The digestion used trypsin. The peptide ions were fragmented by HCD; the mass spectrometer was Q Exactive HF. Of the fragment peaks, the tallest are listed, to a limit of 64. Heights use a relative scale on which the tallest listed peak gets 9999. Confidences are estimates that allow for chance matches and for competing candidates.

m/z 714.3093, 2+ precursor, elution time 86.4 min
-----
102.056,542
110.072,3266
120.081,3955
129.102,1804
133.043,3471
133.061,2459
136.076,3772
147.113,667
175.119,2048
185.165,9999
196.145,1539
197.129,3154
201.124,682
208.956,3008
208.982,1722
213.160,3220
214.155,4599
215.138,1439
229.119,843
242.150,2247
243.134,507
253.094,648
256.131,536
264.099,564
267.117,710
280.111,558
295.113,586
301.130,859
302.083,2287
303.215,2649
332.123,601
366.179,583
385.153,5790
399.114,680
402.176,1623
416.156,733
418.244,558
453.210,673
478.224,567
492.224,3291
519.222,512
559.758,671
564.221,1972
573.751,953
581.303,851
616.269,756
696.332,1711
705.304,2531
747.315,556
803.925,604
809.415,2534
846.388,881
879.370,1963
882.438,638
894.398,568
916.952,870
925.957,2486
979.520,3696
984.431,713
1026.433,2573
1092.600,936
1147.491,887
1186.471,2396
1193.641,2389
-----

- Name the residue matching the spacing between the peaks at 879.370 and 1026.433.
  For a gap of 147.063, the match is phenylalanine (F), with residue mass 147.068.

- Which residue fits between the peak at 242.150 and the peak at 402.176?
  A gap of 160.026 fits cysteine (C) with carbamidomethylation, residue mass 160.031.

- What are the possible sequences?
  QLC[+57.0215]FSLDHYMN (99%)

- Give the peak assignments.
  - 385.153: b3-NH3
- 214.155: a2
- 120.081: immonium F
- 136.076: immonium Y
- 133.043: immonium C(cam)
- 492.224: b8-H2O²⁺
- 110.072: immonium H
- 1026.433: y8
- 705.304: prec-H2O²⁺
- 133.061: y1
- 1186.471: y9
- 242.150: b2
- 564.221: y4
- 879.370: y7
- 402.176: b3
- 573.751: b9-H2O²⁺
- 1147.491: b9-NH3
- 846.388: b7-H2O
- 301.130: internal HY
- 229.119: internal LD
- 416.156: internal DHY
- 984.431: b8-NH3
- 267.117: internal YM-CO
- 201.124: internal SL
- 453.210: internal SLDH
- 253.094: internal DH
- 295.113: internal YM
- 366.179: internal LDH
- 264.099: y2

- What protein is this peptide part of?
  Uncharacterized protein (At3g10880, A0A384L851), residues 309 to 319; it is shared, with other genes numbering 4.